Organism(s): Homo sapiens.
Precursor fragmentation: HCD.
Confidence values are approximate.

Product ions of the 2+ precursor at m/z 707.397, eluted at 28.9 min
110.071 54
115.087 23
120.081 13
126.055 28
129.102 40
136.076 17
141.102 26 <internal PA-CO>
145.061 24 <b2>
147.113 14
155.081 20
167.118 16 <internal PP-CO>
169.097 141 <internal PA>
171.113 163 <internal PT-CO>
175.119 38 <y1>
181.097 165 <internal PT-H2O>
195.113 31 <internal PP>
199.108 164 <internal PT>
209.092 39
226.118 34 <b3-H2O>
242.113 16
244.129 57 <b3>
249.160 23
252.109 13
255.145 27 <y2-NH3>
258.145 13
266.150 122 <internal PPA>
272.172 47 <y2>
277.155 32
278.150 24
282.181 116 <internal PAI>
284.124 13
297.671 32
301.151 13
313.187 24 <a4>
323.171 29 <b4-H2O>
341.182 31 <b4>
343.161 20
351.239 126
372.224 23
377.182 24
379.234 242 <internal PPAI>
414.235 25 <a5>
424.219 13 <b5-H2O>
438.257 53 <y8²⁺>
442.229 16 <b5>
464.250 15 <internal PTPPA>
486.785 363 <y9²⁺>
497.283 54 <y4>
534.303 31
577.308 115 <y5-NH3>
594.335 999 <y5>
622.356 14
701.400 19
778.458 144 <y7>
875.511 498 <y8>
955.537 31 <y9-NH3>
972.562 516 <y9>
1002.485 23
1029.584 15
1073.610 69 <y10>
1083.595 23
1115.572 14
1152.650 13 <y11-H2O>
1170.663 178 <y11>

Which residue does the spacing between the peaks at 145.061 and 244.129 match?
Spacing 99.068 -> valine (V), residue mass 99.068.

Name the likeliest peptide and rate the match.
#1 SGVPTPPAIPPQPR - confident

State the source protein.
SH3 domain-binding protein 1 (SH3BP1, Q9Y3L3), residues 679 to 692.

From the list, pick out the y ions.
y1, y2, y4, y5, y7, y8, y9, y10 and y11.

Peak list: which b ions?
b2, b3, b4 and b5.